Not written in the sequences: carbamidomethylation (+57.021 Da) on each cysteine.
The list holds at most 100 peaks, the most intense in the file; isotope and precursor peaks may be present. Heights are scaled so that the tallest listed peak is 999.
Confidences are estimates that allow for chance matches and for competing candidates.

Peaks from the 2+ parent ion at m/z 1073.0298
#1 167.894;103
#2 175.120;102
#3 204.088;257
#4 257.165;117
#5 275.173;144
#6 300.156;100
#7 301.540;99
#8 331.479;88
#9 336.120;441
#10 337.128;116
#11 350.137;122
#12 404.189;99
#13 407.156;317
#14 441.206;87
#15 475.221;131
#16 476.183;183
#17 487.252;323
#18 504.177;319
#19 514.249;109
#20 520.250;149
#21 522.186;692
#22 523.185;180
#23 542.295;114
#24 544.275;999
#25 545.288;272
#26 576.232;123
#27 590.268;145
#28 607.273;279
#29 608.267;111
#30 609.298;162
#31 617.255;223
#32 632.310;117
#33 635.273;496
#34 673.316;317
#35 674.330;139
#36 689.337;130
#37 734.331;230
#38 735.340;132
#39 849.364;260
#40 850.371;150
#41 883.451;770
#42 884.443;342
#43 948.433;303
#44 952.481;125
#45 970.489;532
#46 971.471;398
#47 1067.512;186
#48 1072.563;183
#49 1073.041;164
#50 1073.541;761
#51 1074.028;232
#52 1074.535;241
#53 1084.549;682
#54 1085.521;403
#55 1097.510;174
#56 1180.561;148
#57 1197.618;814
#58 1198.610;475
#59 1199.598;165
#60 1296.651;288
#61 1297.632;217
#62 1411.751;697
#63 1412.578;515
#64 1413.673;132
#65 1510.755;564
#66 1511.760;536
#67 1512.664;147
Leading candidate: DGYADIVDVLNSPLEGPDQK (almost certain, 99%)
Mods: none | Calculated mass: 2144.0273 Da | Intensity explained: 54% | Order not shown by the fragments: D1-Y3, P13-L14, P17-D18, Q19-K20
Peaks accounted for:
y2 275.173
int(ADI) 300.156
b3 336.120
int(YAD) 350.137
b4 407.156
y4 487.252
b5-H2O 504.177
b5 522.186
b5 isotope 523.185
y5 544.275
a6 607.273
b6-H2O 617.255
b6 635.273
y6 673.316
b7 734.331
b7 isotope 735.340
b8 849.364
b8 isotope 850.371
y8 883.451
b9 948.433
y9-H2O 952.481
y9 970.489
y10-NH3 1067.512
y10 1084.549
y11 1197.618
y14 1510.755
y14 isotope 1511.760

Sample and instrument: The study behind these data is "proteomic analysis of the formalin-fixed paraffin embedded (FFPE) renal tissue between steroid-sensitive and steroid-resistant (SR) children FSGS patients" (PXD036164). Sample origin: Homo sapiens. Recorded for this sample: material: kidney biopsy, formalin-fixed paraffin-embedded; clinical group: focal segmental glomerulosclerosis (children). The protease here was trypsin. Tandem mass spectra were obtained on Q Exactive HF by means of HCD fragmentation.